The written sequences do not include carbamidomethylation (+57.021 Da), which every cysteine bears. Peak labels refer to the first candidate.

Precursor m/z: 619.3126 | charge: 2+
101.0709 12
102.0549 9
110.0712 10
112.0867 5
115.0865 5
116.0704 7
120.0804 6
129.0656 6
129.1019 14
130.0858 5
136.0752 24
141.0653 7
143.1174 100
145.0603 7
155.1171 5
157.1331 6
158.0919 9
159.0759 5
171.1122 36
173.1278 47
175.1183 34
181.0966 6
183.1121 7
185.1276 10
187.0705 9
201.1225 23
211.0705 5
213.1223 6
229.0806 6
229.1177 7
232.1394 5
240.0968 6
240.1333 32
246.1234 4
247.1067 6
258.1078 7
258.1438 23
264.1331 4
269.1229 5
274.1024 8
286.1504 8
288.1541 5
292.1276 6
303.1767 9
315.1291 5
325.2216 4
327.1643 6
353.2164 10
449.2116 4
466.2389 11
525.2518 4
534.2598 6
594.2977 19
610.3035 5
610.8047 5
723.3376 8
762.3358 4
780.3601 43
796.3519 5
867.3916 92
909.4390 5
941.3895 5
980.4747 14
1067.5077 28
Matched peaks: y1+ +R = 175.1183; y2+ +Q = 303.1767; y3+ +Y = 466.2389; y4+ +Q = 594.2977; y5+ +E = 723.3376; y6+ +G = 780.3601; y7+ +S = 867.3916; y8+ +L = 980.4747; y9+ +S = 1067.5077; y9++ = 534.2598; b2+ +GI = 171.1122; b3+ +S = 258.1438; y1-NH3+ = 158.0919; y2-NH3+ = 286.1504; y3-NH3+ = 449.2116; y9-H2O++ = 525.2518; b3-H2O+ = 240.1333; b4-H2O+ = 353.2164; a2+ = 143.1174; prec-H2O++ = 610.3035; int SG = 145.0603; int GE-CO = 159.0759; int IS-CO = 173.1278; int IS-H2O = 183.1121; int GE = 187.0705; int IS = 201.1225; int EQ-H2O = 240.0968; int EQ = 258.1078; int QY-CO = 264.1331; int SGE = 274.1024; int SLS = 288.1541; int QY = 292.1276; int GEQ = 315.1291; Imm-Q = 101.0709; Imm-E = 102.0549; Imm-R-NH3 = 112.0867; Imm-Y = 136.0752; prec-H2O++ M+1 = 610.8047
Sequence: GISLSGEQYQR
Confidence: 0.99
Molecular formula: C52H84N16O19
Theoretical neutral mass: 1236.6099 Da
Error: +0.6 ppm
Intensity explained: 81%
Species: Brugia malayi
Observed mass: 1236.611 Da

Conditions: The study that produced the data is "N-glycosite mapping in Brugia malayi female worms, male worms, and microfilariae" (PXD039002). This sample is of Brugia malayi origin. Recorded for this sample: material: microfilariae; time: microfilariae; treatment: PNGase F deglycosylation in 18O water; extract: total tryptic peptides (no enrichment). For digestion, trypsin was used. Mass spectrometer Q Exactive, fragmentation HCD.